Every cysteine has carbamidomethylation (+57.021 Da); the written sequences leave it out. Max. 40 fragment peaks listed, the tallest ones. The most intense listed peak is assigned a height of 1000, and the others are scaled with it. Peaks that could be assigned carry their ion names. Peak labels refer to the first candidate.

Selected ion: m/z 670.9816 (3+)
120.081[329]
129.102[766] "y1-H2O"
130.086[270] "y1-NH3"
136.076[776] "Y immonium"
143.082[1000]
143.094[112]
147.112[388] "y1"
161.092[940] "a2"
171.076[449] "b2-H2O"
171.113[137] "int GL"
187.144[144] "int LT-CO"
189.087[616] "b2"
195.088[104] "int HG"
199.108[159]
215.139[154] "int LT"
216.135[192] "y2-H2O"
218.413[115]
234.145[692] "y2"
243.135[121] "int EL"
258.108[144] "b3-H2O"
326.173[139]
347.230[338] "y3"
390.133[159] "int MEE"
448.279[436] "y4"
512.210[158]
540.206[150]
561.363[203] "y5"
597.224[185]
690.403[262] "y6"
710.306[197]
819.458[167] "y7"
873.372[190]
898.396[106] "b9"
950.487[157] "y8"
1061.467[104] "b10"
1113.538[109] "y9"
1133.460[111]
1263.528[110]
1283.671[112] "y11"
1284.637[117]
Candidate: STSDEAHGLYMEELTLSK [very strong]
Mods: none
Molecular formula: C85H135N21O33S
Calculated mass: 2009.9252 Da
Intensity explained: 72%
Backbone bonds with an ion: 11 of 17
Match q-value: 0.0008
Source protein: Nephrocystin 3-like N-terminal domain-containing protein (KXV57_000471, A0A9P8N8D5)
Neutral mass: 2009.923 Da
Order not shown by the fragments: S1-T2, S3-H7, G8-L9

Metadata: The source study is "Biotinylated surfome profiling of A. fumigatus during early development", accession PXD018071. The specimen is from Aspergillus fumigatus CEA10. Recorded for this sample: strain: CEA10; extract: SDS buffer extract. The proteins had been digested by trypsin. Spectra were acquired on Q Exactive HF.